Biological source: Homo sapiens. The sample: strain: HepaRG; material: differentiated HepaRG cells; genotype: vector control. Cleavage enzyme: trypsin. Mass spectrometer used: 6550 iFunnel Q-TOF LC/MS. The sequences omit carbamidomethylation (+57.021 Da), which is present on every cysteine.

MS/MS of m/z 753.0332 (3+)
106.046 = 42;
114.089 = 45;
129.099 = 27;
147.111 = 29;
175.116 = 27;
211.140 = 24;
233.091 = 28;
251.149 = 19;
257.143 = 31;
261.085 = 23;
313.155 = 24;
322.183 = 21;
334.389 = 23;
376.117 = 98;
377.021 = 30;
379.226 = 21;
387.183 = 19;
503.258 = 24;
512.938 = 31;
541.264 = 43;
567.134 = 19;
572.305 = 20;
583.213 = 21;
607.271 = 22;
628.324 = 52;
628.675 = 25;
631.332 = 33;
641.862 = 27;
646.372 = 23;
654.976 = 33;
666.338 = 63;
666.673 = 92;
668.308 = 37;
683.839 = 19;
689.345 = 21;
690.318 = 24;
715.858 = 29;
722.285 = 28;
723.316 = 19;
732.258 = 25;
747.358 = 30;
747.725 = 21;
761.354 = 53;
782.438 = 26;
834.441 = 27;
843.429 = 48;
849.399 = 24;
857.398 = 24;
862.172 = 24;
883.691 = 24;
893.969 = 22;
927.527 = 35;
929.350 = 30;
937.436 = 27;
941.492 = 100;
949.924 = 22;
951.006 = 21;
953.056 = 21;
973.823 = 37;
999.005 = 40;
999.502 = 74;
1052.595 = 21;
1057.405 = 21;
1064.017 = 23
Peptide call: MEDPVCENEILATLHAISSK
Estimated probability: 90%
Other possibilities: none in contention
Molecular formula: C95H157N25O34S2
Precursor mass error: +0.5 ppm
Explained intensity: 30%
Cleavages seen: 5 of 19
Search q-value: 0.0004
Species: Homo sapiens
Ions assigned: 147.111 y1, 376.117 b3, 666.338 y18+++, 666.673 y18+++ iso1, 747.358 prec-NH3+++, 843.429 y15++, 927.527 y9, 941.492 y17++, 999.005 y18++, 999.502 y18++ iso1